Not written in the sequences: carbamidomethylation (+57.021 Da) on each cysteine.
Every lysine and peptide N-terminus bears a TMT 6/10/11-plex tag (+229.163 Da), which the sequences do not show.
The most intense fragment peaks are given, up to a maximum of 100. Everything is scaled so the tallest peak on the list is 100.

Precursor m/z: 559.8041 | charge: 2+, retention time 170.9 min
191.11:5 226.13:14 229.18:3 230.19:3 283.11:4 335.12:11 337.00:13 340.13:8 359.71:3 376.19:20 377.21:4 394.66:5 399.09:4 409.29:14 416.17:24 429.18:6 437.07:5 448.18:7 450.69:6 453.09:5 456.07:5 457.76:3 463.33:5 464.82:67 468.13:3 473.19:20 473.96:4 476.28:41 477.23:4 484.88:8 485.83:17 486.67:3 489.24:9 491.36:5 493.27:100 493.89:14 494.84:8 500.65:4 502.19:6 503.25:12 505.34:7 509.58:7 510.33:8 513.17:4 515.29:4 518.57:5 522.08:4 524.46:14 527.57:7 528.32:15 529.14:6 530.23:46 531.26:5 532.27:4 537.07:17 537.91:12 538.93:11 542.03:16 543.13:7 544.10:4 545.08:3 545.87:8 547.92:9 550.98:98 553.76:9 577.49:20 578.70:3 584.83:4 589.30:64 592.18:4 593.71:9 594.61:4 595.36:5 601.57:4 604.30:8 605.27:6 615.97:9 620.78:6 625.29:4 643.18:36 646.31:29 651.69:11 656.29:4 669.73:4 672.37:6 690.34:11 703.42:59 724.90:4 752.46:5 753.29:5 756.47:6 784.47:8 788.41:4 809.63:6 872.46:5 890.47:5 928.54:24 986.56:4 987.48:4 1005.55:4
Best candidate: FVIGGPQGD
Confidence: 99%
Modified residues: only the fixed ones | Neutral mass: 1117.594 Da | Order not shown by the fragments: F1-V2, P6-Q7, G8-D9
Fragment matches: y2 = 191.11, y4 = 416.17, y5 = 473.19, y6 = 530.23, y7 = 643.18, b2 = 476.28, b3 = 589.30, b4 = 646.31, b5 = 703.42, b7 = 928.54, y4-17 = 399.09, y6-17 = 513.17, y7-18 = 625.29, prec-18^2 = 550.98, b2 M+1 = 477.23, y6 M+1 = 531.26

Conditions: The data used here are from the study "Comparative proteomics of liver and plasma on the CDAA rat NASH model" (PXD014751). Sample from Rattus norvegicus. Experimental condition: strain: Han Wistar (RjHan:WI); time: 12 weeks on diet; diet: CDAA and CSAA animals mixed in one TMT plex. Protease for the digest: trypsin. Measured on Orbitrap Fusion Lumos (CID). MS2 resolution: low (0.5 m/z tolerance).